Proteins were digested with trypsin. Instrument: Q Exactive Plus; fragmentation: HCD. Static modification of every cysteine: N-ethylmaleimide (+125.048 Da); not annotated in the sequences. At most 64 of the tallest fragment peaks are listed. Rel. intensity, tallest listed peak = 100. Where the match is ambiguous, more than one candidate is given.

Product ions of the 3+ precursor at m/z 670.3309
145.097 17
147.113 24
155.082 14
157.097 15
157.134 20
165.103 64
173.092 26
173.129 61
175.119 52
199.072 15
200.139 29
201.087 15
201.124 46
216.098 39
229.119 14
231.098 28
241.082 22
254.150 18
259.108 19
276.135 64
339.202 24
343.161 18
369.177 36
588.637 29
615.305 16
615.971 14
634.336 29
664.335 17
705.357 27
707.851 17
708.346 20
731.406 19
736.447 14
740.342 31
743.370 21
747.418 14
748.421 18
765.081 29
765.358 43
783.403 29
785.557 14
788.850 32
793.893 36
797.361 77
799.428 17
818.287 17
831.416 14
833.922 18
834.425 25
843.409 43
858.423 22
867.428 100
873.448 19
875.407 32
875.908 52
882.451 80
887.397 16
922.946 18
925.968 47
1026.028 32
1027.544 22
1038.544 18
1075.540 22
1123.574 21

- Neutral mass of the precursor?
  2007.971 Da, obtained as 3 × (m/z − 1.00728).

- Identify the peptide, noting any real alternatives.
  FQFTASYHDLHLETTAK, 99%

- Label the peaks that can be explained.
  147.11  y1
200.14  y2-H2O
201.12  y2-NH3
259.11  b2-NH3
276.14  b2
664.34  y11 2+
707.85  y12 2+
708.35  y12 2+ iso1
743.37  y13 2+
793.89  y14 2+
799.43  y7
858.42  y15-H2O 2+
867.43  y15 2+
1027.54  y9

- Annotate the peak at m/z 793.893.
  Peak at m/z 793.893, assigned y14 2+: the last 14 residues (TASYHDLHLETTAK), charge 2+.

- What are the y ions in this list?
  y1, y7, y9, y11, y12, y13, y14 and y15.

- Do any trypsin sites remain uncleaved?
  There are none.